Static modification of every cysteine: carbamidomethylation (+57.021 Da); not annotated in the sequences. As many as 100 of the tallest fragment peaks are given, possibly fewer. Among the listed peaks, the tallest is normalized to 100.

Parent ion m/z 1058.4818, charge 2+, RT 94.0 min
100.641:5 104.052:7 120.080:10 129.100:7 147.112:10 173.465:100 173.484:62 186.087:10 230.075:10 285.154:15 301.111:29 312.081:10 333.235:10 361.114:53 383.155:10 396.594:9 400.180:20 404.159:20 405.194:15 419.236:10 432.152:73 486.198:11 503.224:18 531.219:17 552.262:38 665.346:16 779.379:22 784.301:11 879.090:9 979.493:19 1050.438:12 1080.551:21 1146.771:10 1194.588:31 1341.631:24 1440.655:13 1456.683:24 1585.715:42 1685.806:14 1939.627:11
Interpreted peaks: 147.112 (y1 +K), 405.194 (y3 +EE), 552.262 (y4 +F), 665.346 (y5 +L), 779.379 (y6 +N), 979.493 (y8 +SL), 1080.551 (y9 +T), 1194.588 (y10 +N), 1456.683 (y12 +DF), 1585.715 (y13 +E), 361.114 (b3 +MDN), 432.152 (b4 +A), 531.219 (b5 +V), 129.100 (y1-H2O), 404.159 (a4), 503.224 (a5), 186.087 (int NA), 230.075 (int DN), 285.154 (int NAV), 301.111 (int DNA), 400.180 (int DNAV), 104.052 (immonium M), 120.080 (immonium F)
Candidates:
  MDNAVEDFNTSLNLFEEK 99%
Monoisotopic mass: 2114.9467 Da; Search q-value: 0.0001

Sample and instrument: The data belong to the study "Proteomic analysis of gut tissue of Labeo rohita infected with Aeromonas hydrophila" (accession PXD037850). organism=Labeo rohita. Recorded for this sample: material: intestine tissue; treatment: vehicle (PBS injection); time: 48 hours post infection. The peptides come from proteins digested with trypsin. These are HCD spectra acquired on Orbitrap Fusion.